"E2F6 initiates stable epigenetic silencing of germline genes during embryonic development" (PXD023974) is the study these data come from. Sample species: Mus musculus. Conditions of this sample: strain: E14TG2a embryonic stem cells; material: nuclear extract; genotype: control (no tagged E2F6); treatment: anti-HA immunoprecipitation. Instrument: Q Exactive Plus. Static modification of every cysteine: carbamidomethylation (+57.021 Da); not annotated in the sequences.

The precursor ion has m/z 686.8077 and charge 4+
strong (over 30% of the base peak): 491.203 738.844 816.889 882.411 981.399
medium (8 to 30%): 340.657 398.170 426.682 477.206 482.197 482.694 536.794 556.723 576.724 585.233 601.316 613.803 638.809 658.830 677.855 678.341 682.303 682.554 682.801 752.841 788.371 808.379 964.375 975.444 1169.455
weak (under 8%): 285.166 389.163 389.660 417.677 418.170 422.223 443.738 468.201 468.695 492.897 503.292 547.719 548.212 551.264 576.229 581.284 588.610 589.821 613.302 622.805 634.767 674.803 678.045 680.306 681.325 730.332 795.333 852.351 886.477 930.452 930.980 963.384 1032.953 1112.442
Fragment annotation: 536.794 -> y10++ | 601.316 -> y11++ +E | 658.830 -> y12++ +D | 738.844 -> y13++ +C | 492.897 -> y13+++ | 788.371 -> y14++ +V | 816.889 -> y15++ +G | 882.411 -> y16++ +M | 588.610 -> y16+++ | 975.444 -> y18++ +GE | 1032.953 -> y19++ +D | 285.166 -> b2+ +QR | 422.223 -> b3+ +H | 551.264 -> b4+ +E | 680.306 -> b5+ +E | 340.657 -> b5++ | 795.333 -> b6+ +D | 398.170 -> b6++ | 852.351 -> b7+ +G | 426.682 -> b7++ | 981.399 -> b8+ +E | 491.203 -> b8++ | 1112.442 -> b9+ +M | 556.723 -> b9++ | 1169.455 -> b10+ +G | 585.233 -> b10++ | 634.767 -> b11++ +V | 730.332 -> y13-NH3++ | 808.379 -> y15-NH3++ | 389.163 -> b6-H2O++ | 389.660 -> b6-NH3++ | 417.677 -> b7-H2O++ | 418.170 -> b7-NH3++ | 963.384 -> b8-H2O+ | 964.375 -> b8-NH3+ | 482.197 -> b8-H2O++ | 482.694 -> b8-NH3++ | 547.719 -> b9-H2O++ | 548.212 -> b9-NH3++ | 576.229 -> b10-H2O++ | 576.724 -> b10-NH3++ | 682.303 -> prec-H2O++++ | 682.554 -> prec-NH3++++ | 682.801 -> prec-NH3++++ isotope
ID: QRHEEDGEMGVCDEGGRDVTSRPK
Confidence: 98%
Next best: n/a
Mods: only the fixed ones; Chemical formula: C107H174N38O43S2; Theoretical neutral mass: 2743.2038 Da; Share of listed intensity explained: 82%; Bond coverage: 13 of 23; Protein match: G patch domain-containing protein 4 (Gpatch4, Q3TFK5); Organism: Mus musculus